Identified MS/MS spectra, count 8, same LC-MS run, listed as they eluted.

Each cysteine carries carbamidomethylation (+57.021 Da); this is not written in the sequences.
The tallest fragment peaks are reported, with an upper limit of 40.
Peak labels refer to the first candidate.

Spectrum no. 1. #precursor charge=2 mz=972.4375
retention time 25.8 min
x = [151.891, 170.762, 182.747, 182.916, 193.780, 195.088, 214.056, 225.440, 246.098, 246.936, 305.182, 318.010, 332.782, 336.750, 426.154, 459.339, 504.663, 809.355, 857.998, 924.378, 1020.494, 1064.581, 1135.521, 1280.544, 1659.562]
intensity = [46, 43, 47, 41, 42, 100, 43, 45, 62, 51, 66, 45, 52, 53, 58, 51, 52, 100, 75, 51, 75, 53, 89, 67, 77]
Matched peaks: 195.088 -> b2, 305.182 -> y3, 426.154 -> b4, 809.355 -> b7, 924.378 -> b8, 1020.494 -> y11, 1135.521 -> y12, 1280.544 -> b11
Likeliest peptide: HGCAFHVDEVQTGGGSTGK
Certainty: fairly high, 90%
Lower-ranked matches: nothing close

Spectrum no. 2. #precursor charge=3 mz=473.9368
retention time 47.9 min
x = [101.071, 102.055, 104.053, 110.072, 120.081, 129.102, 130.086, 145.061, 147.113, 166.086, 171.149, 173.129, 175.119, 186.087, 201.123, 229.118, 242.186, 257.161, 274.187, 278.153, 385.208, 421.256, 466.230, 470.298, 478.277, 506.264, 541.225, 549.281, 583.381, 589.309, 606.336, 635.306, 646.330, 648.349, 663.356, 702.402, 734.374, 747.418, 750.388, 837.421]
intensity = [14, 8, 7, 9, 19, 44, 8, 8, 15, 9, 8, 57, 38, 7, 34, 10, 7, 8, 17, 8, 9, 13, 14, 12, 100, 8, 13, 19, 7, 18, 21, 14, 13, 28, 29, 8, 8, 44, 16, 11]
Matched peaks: 101.071 -> Q immonium, 102.055 -> E immonium, 120.081 -> F immonium, 145.061 -> internal SG, 173.129 -> internal LS-CO, 175.119 -> y1, 186.087 -> internal GQ, 201.123 -> internal LS, 229.118 -> internal EV, 242.186 -> b2, 257.161 -> y2-NH3, 274.187 -> y2, 421.256 -> y3, 470.298 -> b4, 478.277 -> y4, 583.381 -> b5, 589.309 -> y5-NH3, 606.336 -> y5, 646.330 -> y6-NH3, 663.356 -> y6, 750.388 -> y7, 837.421 -> y8
Likeliest peptide: LKEVLSSGQGFVR
Certainty: high, 98%
Lower-ranked matches: nothing close

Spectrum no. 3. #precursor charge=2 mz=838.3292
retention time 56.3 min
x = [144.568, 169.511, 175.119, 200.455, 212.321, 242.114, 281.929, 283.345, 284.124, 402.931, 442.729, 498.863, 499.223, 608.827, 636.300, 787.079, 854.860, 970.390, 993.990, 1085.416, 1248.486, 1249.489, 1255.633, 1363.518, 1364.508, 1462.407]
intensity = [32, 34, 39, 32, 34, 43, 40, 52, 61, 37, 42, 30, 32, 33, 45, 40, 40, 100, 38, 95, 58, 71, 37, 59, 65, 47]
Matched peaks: 175.119 -> y1, 242.114 -> b3, 284.124 -> internal PAD, 636.300 -> y5, 970.390 -> y8, 1085.416 -> y9, 1248.486 -> y10, 1249.489 -> y10 M+1, 1363.518 -> y11
Likeliest peptide: SGPADYDSCSGCMLR
Certainty: high, 99%
Lower-ranked matches: nothing close

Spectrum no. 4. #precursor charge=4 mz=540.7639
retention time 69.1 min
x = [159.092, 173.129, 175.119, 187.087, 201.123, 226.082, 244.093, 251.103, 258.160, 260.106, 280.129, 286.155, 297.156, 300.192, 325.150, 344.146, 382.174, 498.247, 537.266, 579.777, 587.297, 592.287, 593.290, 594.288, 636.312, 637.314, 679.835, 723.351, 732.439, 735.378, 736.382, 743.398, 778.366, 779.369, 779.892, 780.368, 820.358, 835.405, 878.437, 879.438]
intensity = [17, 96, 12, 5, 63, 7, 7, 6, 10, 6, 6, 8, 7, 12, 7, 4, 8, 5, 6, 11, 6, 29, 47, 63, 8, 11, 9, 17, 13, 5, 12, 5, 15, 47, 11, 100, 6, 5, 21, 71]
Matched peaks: 175.119 -> y1, 226.082 -> b2-H2O, 244.093 -> b2, 325.150 -> b3-H2O, 498.247 -> y8++, 579.777 -> y9++, 587.297 -> y5, 679.835 -> y11++, 723.351 -> y12++, 743.398 -> y6, 778.366 -> b13-H2O++, 779.892 -> y13++, 835.405 -> y14-NH3++
Likeliest peptide: ENVMQLSSIYHDRPMSPR
Certainty: high, 99%
Lower-ranked matches: nothing close

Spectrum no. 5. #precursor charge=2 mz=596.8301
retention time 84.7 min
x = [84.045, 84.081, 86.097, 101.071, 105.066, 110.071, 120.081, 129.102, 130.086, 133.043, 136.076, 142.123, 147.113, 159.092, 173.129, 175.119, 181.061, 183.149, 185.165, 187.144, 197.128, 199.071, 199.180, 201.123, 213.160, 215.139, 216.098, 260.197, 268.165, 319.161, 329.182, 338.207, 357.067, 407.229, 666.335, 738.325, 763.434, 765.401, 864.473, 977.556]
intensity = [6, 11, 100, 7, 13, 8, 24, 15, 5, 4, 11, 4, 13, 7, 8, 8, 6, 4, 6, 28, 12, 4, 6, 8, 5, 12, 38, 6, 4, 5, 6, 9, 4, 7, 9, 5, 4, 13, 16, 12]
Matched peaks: 84.045 -> Q-NH3 immonium, 86.097 -> L/I immonium, 101.071 -> Q immonium, 136.076 -> Y immonium, 159.092 -> W immonium, 175.119 -> y1, 185.165 -> internal IV-CO, 199.071 -> b2-NH3, 213.160 -> internal IV, 216.098 -> b2, 329.182 -> b3, 666.335 -> y5, 765.401 -> y6, 864.473 -> y7, 977.556 -> y8
Likeliest peptide: SQIVVAAWYR
Certainty: high, 99%
Lower-ranked matches: nothing close

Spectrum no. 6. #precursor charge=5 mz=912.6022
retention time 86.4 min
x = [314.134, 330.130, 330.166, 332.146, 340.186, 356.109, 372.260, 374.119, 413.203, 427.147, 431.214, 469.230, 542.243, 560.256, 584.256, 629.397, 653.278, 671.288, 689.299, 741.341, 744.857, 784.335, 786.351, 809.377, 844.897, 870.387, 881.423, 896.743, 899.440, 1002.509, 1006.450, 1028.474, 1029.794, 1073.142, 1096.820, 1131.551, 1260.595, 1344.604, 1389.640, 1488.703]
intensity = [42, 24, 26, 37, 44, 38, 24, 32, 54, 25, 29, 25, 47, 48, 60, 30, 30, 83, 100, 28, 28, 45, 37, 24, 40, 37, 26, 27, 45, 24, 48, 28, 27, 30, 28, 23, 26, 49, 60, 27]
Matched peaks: 314.134 -> b3-H2O, 330.130 -> internal AEE, 330.166 -> internal ETV, 332.146 -> b3, 340.186 -> internal EPI, 356.109 -> internal EED-H2O, 372.260 -> y3, 374.119 -> internal EED, 413.203 -> b4-H2O, 431.214 -> b4, 469.230 -> internal EEPI, 542.243 -> b5-H2O, 560.256 -> b5, 584.256 -> internal PIEED, 629.397 -> y5, 671.288 -> b6-H2O, 689.299 -> b6, 744.857 -> y12++, 786.351 -> b7, 809.377 -> y13++, 844.897 -> y14++, 881.423 -> b8-H2O, 899.440 -> b8, 1002.509 -> y8, 1028.474 -> b9, 1029.794 -> y27+++, 1131.551 -> y9, 1260.595 -> y10, 1389.640 -> y11, 1488.703 -> y12
Likeliest peptide: TETVEEPIEEDAEAAEEPDKEAAEEEAEVEEEEEDKEKPK
Certainty: fairly high, 90%
Lower-ranked matches: nothing close

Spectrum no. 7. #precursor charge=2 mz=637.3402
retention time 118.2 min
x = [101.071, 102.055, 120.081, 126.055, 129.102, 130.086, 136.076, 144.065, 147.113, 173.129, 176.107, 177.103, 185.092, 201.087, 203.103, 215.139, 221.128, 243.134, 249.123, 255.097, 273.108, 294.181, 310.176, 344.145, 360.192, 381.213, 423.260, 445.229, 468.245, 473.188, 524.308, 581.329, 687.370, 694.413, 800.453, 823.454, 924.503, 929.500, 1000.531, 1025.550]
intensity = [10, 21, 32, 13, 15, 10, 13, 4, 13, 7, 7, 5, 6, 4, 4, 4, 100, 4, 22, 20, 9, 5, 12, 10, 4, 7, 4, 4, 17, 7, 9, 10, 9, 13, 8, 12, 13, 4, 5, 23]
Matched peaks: 102.055 -> E immonium, 120.081 -> F immonium, 129.102 -> y1-H2O, 130.086 -> y1-NH3, 147.113 -> y1, 185.092 -> internal TT-H2O, 203.103 -> internal TT, 215.139 -> internal EL-CO, 221.128 -> a2, 243.134 -> internal EL, 249.123 -> b2, 294.181 -> y2, 381.213 -> y3, 445.229 -> internal TTEL, 468.245 -> y4, 581.329 -> y5, 694.413 -> y6, 823.454 -> y7, 924.503 -> y8, 1025.550 -> y9
Likeliest peptide: TFTTELLSSFK
Certainty: high, 99%
Lower-ranked matches: nothing close

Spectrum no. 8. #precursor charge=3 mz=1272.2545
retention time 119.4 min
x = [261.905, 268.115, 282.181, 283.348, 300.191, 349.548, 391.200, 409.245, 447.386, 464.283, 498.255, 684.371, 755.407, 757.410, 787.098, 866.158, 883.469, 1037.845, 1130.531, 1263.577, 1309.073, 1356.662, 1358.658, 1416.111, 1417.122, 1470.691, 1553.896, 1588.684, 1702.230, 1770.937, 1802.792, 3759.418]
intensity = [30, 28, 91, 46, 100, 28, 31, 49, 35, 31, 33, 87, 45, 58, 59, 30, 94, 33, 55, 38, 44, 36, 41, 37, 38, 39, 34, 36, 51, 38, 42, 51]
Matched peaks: 282.181 -> b3-H2O, 300.191 -> b3, 391.200 -> internal QYV, 409.245 -> y3, 684.371 -> y5, 755.407 -> y6, 757.410 -> b7, 883.469 -> y7, 1309.073 -> y23++, 1356.662 -> y12, 1358.658 -> b12, 1416.111 -> y25++, 1470.691 -> y13
Likeliest peptide: LVSLSEQNLVDCSRPEGNEGCNGGLMDQAFQYVK
Certainty: fairly high, 90%
Lower-ranked matches: nothing close

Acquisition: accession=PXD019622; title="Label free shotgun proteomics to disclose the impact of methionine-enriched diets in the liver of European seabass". The sample was taken from Dicentrarchus labrax. European seabass juveniles were fed plant-based diets with four dietary methionine levels (0.77%, 1%, 1.36% and 1.66% w/w; 1% is the reference diet) for 85 days in triplicate tanks. Liver proteomes of three fish per tank (nine per diet) were compared by label-free shotgun proteomics to assess the hepatic response to methionine supplementation. Digested with trypsin. Data acquired on Q Exactive.